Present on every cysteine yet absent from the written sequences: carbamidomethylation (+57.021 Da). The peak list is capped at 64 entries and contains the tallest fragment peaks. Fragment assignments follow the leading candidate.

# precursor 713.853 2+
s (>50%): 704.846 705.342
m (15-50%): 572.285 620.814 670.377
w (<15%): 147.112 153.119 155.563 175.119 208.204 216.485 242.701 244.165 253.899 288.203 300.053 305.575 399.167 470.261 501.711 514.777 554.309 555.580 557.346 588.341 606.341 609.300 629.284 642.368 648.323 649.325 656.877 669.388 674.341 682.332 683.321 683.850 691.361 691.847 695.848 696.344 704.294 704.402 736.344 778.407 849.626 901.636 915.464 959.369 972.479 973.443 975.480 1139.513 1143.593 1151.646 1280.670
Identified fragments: y1 +R 175.119, y2 +L 288.203, y4 +HE 554.309, y5 +H 691.361, y6 +S 778.407, y7 +H 915.464, y8(2+) +L 514.777, y9(2+) +D 572.285, y10(2+) +P 620.814, b3 +WPD 399.167, b6 +LHS 736.344, b9 +HHE 1139.513, y5-NH3 674.341, precursor-H2O(2+) 704.846, precursor-NH3(2+) 705.342
Candidates:
1. WPDLHSHHELR 0.99
Chemical formula: C64H91N21O17; Neutral mass: 1425.691 Da

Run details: Sample details: run type: standard. Dissociation method: HCD. The sample consists of synthetic peptides.